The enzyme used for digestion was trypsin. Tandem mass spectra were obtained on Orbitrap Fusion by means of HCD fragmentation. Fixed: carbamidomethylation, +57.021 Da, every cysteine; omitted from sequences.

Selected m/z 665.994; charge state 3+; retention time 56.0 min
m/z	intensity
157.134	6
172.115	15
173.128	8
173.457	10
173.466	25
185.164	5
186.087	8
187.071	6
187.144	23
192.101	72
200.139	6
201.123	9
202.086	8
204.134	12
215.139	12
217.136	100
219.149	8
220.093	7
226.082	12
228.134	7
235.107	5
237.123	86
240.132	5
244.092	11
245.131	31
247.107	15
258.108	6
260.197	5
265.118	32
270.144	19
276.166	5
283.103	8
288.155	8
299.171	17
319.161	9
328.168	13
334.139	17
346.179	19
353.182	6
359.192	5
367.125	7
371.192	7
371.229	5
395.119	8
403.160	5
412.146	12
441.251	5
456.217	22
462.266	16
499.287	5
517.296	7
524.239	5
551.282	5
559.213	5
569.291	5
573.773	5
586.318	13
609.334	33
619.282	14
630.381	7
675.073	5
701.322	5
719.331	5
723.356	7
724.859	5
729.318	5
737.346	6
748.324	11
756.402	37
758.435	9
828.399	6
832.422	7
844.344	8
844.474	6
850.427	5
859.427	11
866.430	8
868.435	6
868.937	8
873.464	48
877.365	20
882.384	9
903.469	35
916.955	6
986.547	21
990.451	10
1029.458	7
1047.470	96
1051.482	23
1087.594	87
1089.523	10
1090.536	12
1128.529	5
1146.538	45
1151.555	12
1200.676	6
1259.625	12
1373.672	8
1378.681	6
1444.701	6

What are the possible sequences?
YTSSLANLVGLEEYHDGK 0.99

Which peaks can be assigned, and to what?
y2 204.134
a2 237.123
b2-H2O 247.107
b2 265.118
internal SSL-H2O 270.144
internal SSL 288.155
internal LAN 299.171
y3 319.161
b3-H2O 334.139
internal SSLA 359.192
y4 456.217
y9^2 524.239
internal EEYH 559.213
y10^2 573.773
y5 619.282
b7-H2O 719.331
b7 737.346
y6 748.324
b8-H2O 832.422
b8 850.427
y16^2 866.430
y7 877.365
y17^2 916.955
y8 990.451
y9-H2O 1029.458
y9 1047.470
y10-H2O 1128.529
y10 1146.538
y11 1259.625
y12 1373.672
y13 1444.701

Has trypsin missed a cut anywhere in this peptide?
There are none.

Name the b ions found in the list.
b2, b7 and b8.

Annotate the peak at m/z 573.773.
At m/z 573.773: y10^2, corresponding to the last 10 residues (VGLEEYHDGK), charge 2+.

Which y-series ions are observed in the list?
y2, y3, y4, y5, y6, y7, y8, y9, y10, y11, y12, y13, y16 and y17.